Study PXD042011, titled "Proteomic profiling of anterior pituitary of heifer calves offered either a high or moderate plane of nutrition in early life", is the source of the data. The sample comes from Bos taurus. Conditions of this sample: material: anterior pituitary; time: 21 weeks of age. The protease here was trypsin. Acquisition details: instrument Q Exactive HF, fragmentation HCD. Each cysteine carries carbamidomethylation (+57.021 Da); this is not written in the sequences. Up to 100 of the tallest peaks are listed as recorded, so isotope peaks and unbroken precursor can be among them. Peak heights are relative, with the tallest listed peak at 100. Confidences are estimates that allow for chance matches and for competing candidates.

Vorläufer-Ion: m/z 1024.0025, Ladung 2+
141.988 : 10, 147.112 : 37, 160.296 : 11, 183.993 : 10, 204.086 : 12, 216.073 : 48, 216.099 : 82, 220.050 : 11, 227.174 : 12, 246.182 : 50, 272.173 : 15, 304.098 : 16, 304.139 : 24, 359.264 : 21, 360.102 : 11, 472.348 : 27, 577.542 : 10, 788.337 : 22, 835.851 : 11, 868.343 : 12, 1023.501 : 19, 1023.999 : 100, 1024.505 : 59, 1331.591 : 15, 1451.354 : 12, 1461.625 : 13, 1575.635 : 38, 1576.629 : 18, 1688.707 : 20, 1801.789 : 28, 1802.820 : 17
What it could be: no peptide assigned
Neutral mass: 2045.990 Da